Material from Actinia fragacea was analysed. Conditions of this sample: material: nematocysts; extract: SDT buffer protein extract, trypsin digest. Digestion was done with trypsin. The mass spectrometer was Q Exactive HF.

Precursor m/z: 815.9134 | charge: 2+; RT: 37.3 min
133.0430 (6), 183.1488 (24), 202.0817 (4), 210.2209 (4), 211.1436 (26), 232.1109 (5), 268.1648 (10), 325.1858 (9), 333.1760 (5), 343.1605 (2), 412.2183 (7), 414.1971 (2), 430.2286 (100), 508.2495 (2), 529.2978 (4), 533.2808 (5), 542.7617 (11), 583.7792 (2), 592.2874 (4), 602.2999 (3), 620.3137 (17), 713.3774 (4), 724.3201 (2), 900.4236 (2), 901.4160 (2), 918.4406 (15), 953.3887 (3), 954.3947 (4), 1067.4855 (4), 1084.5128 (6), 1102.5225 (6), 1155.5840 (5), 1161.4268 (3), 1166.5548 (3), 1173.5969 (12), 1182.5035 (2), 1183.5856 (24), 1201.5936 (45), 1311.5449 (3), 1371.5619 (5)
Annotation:
333.1760	y4+
430.2286	y5+ +P
529.2978	y6+ +V
713.3774	y8+ +PS
268.1648	b3+ +LGP
533.2808	b5+ +QH
620.3137	b6+ +S
918.4406	b9+ +PSN
508.2495	b10++ +P
1102.5225	b11+ +S
1201.5936	b12+ +V
202.0817	y3-H2O+
412.2183	y5-H2O+
602.2999	b6-H2O+
900.4236	b9-H2O+
901.4160	b9-NH3+
1084.5128	b11-H2O+
542.7617	b11-H2O++
1183.5856	b12-H2O+
1173.5969	a12+
183.1488	int(PL-CO)
211.1436	int(PL)
325.1858	int(PLGG)
Assignment: LGPQHSPSNPSVPLGGS, 0.99
Modified residues: none; Molecular formula: C70H111N21O24; Calculated mass: 1629.8111 Da; Bond coverage: 8 of 16; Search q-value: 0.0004